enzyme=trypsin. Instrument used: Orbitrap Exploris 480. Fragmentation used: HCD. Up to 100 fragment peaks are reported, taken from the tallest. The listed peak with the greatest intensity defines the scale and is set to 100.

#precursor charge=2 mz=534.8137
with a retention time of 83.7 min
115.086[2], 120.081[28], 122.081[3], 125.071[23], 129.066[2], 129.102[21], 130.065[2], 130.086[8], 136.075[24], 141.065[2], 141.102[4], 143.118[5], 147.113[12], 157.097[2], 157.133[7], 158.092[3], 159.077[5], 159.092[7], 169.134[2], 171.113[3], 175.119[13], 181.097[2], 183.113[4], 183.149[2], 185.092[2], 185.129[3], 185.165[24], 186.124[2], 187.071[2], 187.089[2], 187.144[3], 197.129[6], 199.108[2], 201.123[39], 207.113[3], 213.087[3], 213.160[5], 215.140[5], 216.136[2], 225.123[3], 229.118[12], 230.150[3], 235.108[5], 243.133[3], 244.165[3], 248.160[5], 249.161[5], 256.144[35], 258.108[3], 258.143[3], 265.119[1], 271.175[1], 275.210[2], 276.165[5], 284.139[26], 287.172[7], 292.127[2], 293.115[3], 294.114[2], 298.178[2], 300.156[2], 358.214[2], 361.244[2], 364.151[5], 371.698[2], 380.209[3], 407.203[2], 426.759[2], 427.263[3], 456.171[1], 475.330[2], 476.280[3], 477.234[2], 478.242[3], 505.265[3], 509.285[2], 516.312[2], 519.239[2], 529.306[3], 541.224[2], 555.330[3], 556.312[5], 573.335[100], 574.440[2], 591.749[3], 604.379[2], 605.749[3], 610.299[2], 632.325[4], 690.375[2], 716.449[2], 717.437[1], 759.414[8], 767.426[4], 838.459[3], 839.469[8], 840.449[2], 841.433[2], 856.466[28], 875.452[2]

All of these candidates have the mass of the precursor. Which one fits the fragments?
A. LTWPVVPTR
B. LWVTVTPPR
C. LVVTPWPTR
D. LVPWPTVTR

Answer: D
Compare the matched b and y ions: 3 for A, 1 for B, 4 for C and 9 for D.

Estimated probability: 99%
Assignments:
ion	m/z
y5	573.335
y7	856.466
a2	185.165
y1	175.119
y6	759.414
Imm-W	159.092
y5++	287.172
b2	213.160
y5-NH3	556.312
y2	276.165
y1-NH3	158.092
y4	476.280
y6++	380.209
y7-H2O	838.459
y6-NH3++	371.698
int. PTV	298.178